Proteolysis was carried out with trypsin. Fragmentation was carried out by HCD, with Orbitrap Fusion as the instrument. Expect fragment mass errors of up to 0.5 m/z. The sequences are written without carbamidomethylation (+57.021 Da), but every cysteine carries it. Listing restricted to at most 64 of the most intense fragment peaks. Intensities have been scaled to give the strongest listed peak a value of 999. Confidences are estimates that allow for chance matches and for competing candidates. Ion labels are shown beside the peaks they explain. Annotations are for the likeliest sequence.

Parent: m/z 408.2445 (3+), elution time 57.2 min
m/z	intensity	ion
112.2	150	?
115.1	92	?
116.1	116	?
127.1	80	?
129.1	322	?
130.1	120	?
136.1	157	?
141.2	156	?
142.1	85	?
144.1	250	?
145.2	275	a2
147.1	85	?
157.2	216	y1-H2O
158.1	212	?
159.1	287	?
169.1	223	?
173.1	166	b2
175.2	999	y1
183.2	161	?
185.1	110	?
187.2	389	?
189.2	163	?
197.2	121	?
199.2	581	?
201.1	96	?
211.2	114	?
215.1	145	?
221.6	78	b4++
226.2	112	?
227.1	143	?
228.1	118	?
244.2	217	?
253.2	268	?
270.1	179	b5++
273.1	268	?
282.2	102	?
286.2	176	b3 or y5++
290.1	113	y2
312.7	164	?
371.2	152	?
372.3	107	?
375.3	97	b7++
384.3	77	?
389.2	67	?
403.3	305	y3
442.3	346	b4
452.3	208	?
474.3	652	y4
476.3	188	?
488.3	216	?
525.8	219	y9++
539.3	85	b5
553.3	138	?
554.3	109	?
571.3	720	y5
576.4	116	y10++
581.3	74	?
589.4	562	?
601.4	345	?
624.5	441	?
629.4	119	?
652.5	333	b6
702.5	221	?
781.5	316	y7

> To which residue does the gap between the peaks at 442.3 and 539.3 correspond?
The spacing comes out at 97.0. That corresponds to proline (P), residue mass 97.1.

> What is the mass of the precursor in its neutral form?
By the relation M = (m/z − 1.00728) × 3, M is 1221.712 Da.

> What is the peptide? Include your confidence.
ATLRPLPALDR
Confidence in the match: very high

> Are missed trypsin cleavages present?
Count: 0.

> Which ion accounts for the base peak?
At m/z 175.2: y1, corresponding to the last residue (R), charge 1+.

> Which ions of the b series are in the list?
b2, b4, b5, b6 and b7.

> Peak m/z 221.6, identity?
For m/z 221.6, the assignment is b4++: the first 4 residues (ATLR), charge 2+.